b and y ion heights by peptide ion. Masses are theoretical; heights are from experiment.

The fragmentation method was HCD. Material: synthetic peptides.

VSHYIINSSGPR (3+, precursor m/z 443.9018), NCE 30
136.589 3.24 y2++
165.100 2.21 y3++
175.119 14.71 y1
187.108 2.15 b2
208.616 3.85 y4++
252.132 4.32 y5++
272.172 22.53 y2
309.154 1.93 y6++
324.167 33.01 b3
329.193 94.19 y3
414.224 11.93 b7++
416.225 86.62 y4
457.740 1.97 b8++
487.230 73.97 b4
501.256 21.33 b9++
503.257 100.00 y5
600.314 98.14 b5
615.815 1.90 y11++
617.300 89.45 y6
713.398 23.85 b6
730.384 5.48 y7
827.441 6.74 b7
1006.532 1.25 y9

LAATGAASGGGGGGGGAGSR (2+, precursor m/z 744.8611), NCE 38
175.119 9.84 y1
185.128 39.87 b2
256.166 14.86 b3
319.172 5.91 y3
357.213 2.71 b4
390.210 2.56 y4
414.235 6.94 b5
447.231 3.83 y5
485.272 5.26 b6
504.252 3.29 y6
561.274 5.13 y7
618.295 8.98 y8
675.317 14.17 y9
732.338 17.15 y10
789.360 22.90 y11
846.381 74.46 y12
933.413 100.00 y13
1004.450 64.70 y14
1075.488 18.60 y15
1132.509 38.35 y16
1233.557 15.14 y17
1304.594 7.26 y18

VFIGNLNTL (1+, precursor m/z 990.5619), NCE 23
247.144 6.86 b2
347.193 7.15 y3
360.228 4.22 b3
460.277 3.76 y4
531.293 45.36 b5
574.320 10.84 y5
631.341 43.97 y6
644.377 100.00 b6
744.425 89.36 y7
758.420 58.54 b7
859.467 76.32 b8
891.493 7.21 y8

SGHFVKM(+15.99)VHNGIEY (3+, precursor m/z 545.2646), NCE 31
145.061 1.09 b2
182.081 100.00 y1
282.120 38.70 b3
311.124 3.67 y2
328.679 0.49 b6++
402.197 1.19 b7++
429.188 21.45 b4
520.261 9.16 b9++
528.257 16.17 b5
577.282 13.06 b10++
605.793 61.33 b11++
656.352 2.06 b6
662.335 36.72 b12++
726.856 30.62 b13++
902.455 2.33 b8
1039.514 2.15 b9
1153.557 0.76 b10

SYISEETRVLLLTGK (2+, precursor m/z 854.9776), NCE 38
147.113 46.48 y1
204.134 80.18 y2
251.103 100.00 b2
305.182 66.60 y3
364.187 15.05 b3
418.266 22.01 y4
451.219 3.01 b4
483.730 10.58 b8++
531.350 7.93 y5
533.264 2.40 b9++
644.434 3.27 y6
729.930 3.17 y13++
899.604 2.78 y8
966.453 21.53 b8
1000.651 14.82 y9
1065.521 19.07 b9
1129.694 15.53 y10
1178.605 33.79 b10
1258.737 10.14 y11
1291.689 36.18 b11
1345.769 56.54 y12
1404.773 12.79 b12
1458.853 15.75 y13

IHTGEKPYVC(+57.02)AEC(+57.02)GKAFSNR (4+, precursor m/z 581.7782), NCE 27
175.119 0.93 y1
251.150 43.75 b2
289.162 0.41 y2
297.653 0.42 y5++
352.198 4.87 b3
361.701 1.05 y6++
376.194 3.32 y3
382.208 0.94 b7++
390.212 0.93 y7++
433.857 1.24 y11+++
463.740 1.89 b8++
466.880 0.97 y12+++
470.227 5.50 y8++
513.274 2.78 b9++
523.262 7.64 y4
534.748 1.91 y9++
538.262 2.90 b5
553.585 8.59 y14+++
570.267 4.24 y10++
593.290 1.16 b10++
594.299 15.10 y5
596.284 5.80 y15+++
601.284 0.79 b16+++
628.808 1.31 b11++
639.298 0.65 y16+++
650.282 14.31 y11++
658.305 13.89 y17+++
666.357 3.03 b6
679.317 0.81 b18+++
691.988 100.00 y18+++
693.330 6.43 b12++
699.816 8.81 y12++
717.331 0.98 b19+++
722.394 0.78 y6
737.674 3.76 y19+++
773.345 0.73 b13++
781.348 3.63 y13++
801.856 1.46 b14++
829.874 15.76 y14++
893.922 1.04 y15++
939.447 1.39 y8

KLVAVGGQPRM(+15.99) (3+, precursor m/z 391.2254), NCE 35
166.053 2.64 y1
210.107 16.52 y3++
242.186 4.04 b2
256.184 1.16 b5++
274.136 0.39 y4++
284.694 5.03 b6++
322.154 4.47 y2
341.255 10.69 b3
412.292 58.30 b4
419.207 100.00 y3
511.360 17.61 b5
547.266 4.43 y4
568.382 8.24 b6
604.287 4.27 y5
625.403 7.26 b7
661.309 12.56 y6
753.462 0.50 b8

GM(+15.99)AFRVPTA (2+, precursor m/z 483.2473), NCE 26
191.103 2.83 y2
205.064 33.15 b2
276.101 11.36 b3
288.155 26.27 y3
290.139 1.22 b5++
339.673 3.38 b6++
381.219 0.79 y7++
387.224 3.86 y4
388.200 12.38 b7++
423.170 0.79 b4
438.723 9.67 b8++
454.737 3.56 y8++
543.325 9.42 y5
579.271 10.00 b5
678.339 35.79 b6
690.393 31.35 y6
761.430 100.00 y7
876.440 4.59 b8

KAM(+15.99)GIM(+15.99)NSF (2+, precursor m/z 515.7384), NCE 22
166.086 33.40 y1
200.139 3.03 b2
253.118 19.29 y2
332.661 5.76 b6++
347.175 13.68 b3
367.161 11.02 y3
389.683 12.55 b7++
404.196 1.53 b4
433.199 100.00 b8++
514.197 13.09 y4
517.280 28.66 b5
627.281 0.64 y5
664.316 37.18 b6
684.302 3.37 y6
778.359 27.98 b7
831.338 2.63 y7
865.391 38.75 b8
902.375 0.74 y8

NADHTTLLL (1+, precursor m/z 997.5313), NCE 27
438.173 31.54 b4
539.221 44.46 b5
640.269 45.19 b6
697.424 8.73 y6
753.353 100.00 b7
812.451 10.29 y7
866.437 96.24 b8